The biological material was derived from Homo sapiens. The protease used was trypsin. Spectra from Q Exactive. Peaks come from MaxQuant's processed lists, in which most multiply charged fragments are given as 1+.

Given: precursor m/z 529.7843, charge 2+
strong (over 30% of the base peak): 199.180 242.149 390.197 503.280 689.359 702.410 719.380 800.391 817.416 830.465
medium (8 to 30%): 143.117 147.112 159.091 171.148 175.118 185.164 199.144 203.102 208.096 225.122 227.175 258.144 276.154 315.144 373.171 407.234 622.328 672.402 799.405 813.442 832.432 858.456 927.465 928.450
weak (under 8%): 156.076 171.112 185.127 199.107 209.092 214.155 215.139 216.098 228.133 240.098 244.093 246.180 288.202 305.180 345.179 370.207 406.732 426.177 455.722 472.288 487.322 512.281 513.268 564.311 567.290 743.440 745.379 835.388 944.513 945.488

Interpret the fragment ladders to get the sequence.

From precursor m/z 529.7843 and charge 2+, the neutral mass comes to 1057.554 Da.

The y ladder begins at 19.018 (water plus a proton) and is read from the C-terminus:
y1 147.112: +128.094 = K
y2 276.154: +129.042 = E
y3 390.197: +114.043 = N
y4 503.280: +113.083 = L/I
y5 689.359: +186.079 = W
y6 817.416: +128.057 = Q
Between the last y ion and the whole peptide (MH+): 241.15 = a gap that could be L/I + Q

b series, N-terminal end first, starting from the mass of a proton (1.007):
b2 242.149: +241.142 = a gap that could be L/I + Q
b3 370.207: +128.058 = Q

These steps get as far as <241.142>QWLNEK, leaving the gaps open. I and L are not distinguished.

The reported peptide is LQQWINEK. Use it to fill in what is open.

241.142 = LQ (calculated 241.143)
The peptide's calculated mass is 1057.556 Da.

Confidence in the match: secure
Annotated peaks:
m/z 147.112: y1
m/z 159.091: imm(W)
m/z 214.155: a2
m/z 216.098: int NE-CO
m/z 225.122: b2-NH3
m/z 228.133: int IN
m/z 242.149: b2
m/z 244.093: int NE
m/z 258.144: y2-H2O
m/z 276.154: y2
m/z 315.144: int QW
m/z 345.179: y5²⁺
m/z 370.207: b3
m/z 373.171: y3-NH3
m/z 390.197: y3
m/z 503.280: y4
m/z 689.359: y5
m/z 799.405: y6-H2O
m/z 800.391: y6-NH3
m/z 817.416: y6
m/z 927.465: y7-H2O
m/z 928.450: y7-NH3